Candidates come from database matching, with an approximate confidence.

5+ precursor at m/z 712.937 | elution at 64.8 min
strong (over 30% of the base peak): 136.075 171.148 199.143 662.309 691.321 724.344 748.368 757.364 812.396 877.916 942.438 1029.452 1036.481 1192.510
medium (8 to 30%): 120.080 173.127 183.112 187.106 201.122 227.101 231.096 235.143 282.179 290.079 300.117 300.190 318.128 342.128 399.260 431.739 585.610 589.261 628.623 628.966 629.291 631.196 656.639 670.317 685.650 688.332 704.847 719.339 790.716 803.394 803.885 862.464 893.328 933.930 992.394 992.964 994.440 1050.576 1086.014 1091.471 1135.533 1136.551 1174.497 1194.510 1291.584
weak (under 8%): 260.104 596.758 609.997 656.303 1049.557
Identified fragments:
| m/z | ion |
|---|---|
| 862.464 | y7 |
| 431.739 | y7 2+ |
| 704.847 | y12 2+ |
| 748.368 | y13 2+ +S |
| 812.396 | y14 2+ +Q |
| 877.916 | y15 2+ +M |
| 585.610 | y15 3+ |
| 942.438 | y16 2+ +E |
| 628.623 | y16 3+ |
| 992.964 | y17 2+ +T |
| 662.309 | y17 3+ |
| 1036.481 | y18 2+ +S |
| 691.321 | y18 3+ |
| 1086.014 | y19 2+ +V |
| 724.344 | y19 3+ |
| 1135.533 | y20 2+ +V |
| 757.364 | y20 3+ |
| 201.122 | b2 +VT |
| 300.190 | b3 +V |
| 399.260 | b4 +V |
| 688.332 | b6 +C(+57.02)E |
| 1029.452 | b9 +PED |
| 1192.510 | b10 +Y |
| 1291.584 | b11 +V |
| 803.394 | y14-H2O 2+ |
| 803.885 | y14-NH3 2+ |
| 933.930 | y16-NH3 2+ |
| 183.112 | b2-H2O |
| 282.179 | b3-H2O |
| 670.317 | b6-H2O |
| 1174.497 | b10-H2O |
| 173.127 | a2 |
| 171.148 | VV-CO internal |
| 187.106 | VS internal |
| 199.143 | VV internal |
| 227.101 | EP internal |
| 231.096 | TE internal |
| 260.104 | VC(+57.02) internal |
| 290.079 | C(+57.02)E internal |
| 300.117 | STE-H2O internal |
| 318.128 | STE internal |
| 342.128 | PED internal |
| 136.075 | immonium Y |
Putative peptide: VTVVC(+57.02)EPEDYVVVSTEMQSSESKDTSLETRR (0.99)
PTMs: carbamidomethylation on C5; From protein: Bifunctional purine biosynthesis protein ATIC (ATIC, P31939); Location: 142-172; Precursor neutral mass: 3559.649 Da; Residues the ladder does not order: V1-T2, C5-E6, P7-D9, S20-D24, T25-R31

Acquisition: Source species: Homo sapiens. Sample conditions: extract: whole proteome; method: triplex SILAC (light/medium/heavy), basic reversed-phase fractionation, Q Exactive; silac mix: light lenalidomide 1 uM, medium lenalidomide 10 uM, heavy DMSO; fraction: 19. The proteins had been digested by trypsin. Fragmentation technique: HCD.